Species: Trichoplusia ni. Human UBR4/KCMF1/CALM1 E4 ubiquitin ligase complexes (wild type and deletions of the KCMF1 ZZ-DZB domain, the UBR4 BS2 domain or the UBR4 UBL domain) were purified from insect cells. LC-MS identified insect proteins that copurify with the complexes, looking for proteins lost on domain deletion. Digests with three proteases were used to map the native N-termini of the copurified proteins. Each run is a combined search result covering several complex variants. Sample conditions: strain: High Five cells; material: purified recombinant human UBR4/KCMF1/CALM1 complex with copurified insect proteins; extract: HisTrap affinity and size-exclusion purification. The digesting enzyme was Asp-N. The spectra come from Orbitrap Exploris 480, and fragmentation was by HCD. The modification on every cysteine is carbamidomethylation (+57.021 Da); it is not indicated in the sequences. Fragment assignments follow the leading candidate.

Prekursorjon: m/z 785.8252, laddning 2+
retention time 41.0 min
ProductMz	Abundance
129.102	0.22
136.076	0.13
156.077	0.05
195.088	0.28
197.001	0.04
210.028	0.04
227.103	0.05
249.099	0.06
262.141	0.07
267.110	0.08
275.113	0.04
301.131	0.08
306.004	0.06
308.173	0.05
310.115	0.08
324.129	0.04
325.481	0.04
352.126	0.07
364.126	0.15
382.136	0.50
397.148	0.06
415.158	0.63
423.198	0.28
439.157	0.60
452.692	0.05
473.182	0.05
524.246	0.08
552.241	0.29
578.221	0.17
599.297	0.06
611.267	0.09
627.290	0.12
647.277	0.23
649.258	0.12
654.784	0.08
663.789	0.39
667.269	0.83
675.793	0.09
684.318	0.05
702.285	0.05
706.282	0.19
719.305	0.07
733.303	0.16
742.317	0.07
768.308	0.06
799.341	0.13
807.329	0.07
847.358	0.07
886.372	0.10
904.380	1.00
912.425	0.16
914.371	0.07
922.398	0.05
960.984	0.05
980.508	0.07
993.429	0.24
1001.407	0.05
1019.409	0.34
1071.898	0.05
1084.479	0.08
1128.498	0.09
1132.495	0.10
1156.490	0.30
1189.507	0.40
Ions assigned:
mz,ion
136.076,imm(Y)
195.088,int. HG
249.099,int. EH-H2O
267.110,int. EH
301.131,int. YH
308.173,int. HGI
310.115,int. HGD
324.129,int. EHG
364.126,b3-H2O
382.136,b3
397.148,y4-H2O
415.158,y4
423.198,int. HGID
439.157,b4
452.692,y9²⁺
524.246,a5
552.241,b5
578.221,y5
627.290,int. PTGAYH
647.277,b12²⁺
649.258,y6
654.784,y13-H2O²⁺
663.789,y13²⁺
667.269,b6
675.793,b13²⁺
706.282,y7
719.305,y14-H2O²⁺
733.303,b14²⁺
807.329,y8
847.358,b8-H2O
886.372,y9-H2O
904.380,y9
922.398,b9
993.429,b10
1019.409,y10
1128.498,a11
1132.495,y11
1156.490,b11
1189.507,y12
Suggested sequence: DEHGIDPTGAYHGDS
Assignment confidence: 0.99
Modifications: none
Molecular formula: C65H91N19O27
Precursor error: +1.7 ppm
Intensity explained: 83%
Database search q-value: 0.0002
Observed mass: 1569.636 Da
Order not fixed by the main ion series: D1-E2